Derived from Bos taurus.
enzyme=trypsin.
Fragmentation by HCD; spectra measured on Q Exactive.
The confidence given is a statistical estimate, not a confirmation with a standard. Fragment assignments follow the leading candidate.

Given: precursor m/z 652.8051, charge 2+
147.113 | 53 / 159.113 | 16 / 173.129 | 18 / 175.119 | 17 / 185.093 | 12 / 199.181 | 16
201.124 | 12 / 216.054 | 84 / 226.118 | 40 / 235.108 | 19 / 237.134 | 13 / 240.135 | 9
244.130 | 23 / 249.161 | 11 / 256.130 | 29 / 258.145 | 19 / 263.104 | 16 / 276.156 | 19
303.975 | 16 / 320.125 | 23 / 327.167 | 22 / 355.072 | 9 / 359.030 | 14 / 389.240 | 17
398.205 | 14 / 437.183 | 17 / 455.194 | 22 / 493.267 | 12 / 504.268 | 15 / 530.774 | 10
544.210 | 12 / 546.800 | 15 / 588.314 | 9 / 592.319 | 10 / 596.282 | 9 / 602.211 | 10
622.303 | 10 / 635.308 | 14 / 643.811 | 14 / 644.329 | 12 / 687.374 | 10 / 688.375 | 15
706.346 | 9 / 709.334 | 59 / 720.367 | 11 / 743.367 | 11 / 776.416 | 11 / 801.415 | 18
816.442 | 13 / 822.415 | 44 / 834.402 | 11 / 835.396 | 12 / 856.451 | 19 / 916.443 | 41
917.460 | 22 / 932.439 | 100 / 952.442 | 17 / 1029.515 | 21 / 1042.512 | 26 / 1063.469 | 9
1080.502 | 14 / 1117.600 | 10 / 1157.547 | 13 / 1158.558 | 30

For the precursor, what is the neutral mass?
Applying (m/z − 1.00728) × 2 yields 1303.596 Da.

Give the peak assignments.
y1 (147.11), a2 (235.11), b2 (263.10), b3 (320.13), y5 (493.27), b5 (596.28), y6 (622.30), p-H2O++ (643.81), y7 (709.33), y8 (822.42), y10 (1042.51), y11 (1157.55)

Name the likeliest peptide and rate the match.
FDGYISESATSK - 99%